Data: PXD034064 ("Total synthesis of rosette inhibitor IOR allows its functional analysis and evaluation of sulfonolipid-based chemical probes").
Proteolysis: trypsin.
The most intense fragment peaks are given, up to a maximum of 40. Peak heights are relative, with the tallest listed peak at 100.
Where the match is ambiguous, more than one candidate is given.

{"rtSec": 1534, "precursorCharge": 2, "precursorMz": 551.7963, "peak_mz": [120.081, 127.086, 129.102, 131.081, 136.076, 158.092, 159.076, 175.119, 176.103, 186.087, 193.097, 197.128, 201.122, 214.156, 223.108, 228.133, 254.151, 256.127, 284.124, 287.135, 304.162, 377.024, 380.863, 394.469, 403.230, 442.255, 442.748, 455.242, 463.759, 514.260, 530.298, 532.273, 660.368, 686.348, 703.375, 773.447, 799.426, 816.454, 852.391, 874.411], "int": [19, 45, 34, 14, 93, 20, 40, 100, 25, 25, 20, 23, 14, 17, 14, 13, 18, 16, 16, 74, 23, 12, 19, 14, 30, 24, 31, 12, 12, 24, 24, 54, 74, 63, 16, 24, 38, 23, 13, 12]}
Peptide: TGQIK[Carbamyl]EVER
Reliability: 0.90
Calculated monoisotopic mass: 1101.5778 Da
Share of listed intensity explained: 47%
Cleavages seen: 7 of 8
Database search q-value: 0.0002
Protein: Clathrin heavy chain (PTSG_02909, F2U3P4)
Position in protein: 736-744
Species: Salpingoeca rosetta
Measured neutral mass: 1101.578 Da
Residues whose order the peaks leave open: T1-G2
Ion assignments:
mz,ion
131.08,a2
158.09,y1-NH3
159.08,b2
175.12,y1
186.09,internal-GQ
287.14,b3
304.16,y2
403.23,y3
463.76,y7-H2O 2+
514.26,y4-H2O
532.27,y4
686.35,y5-NH3
703.38,y5
799.43,b7
816.45,y6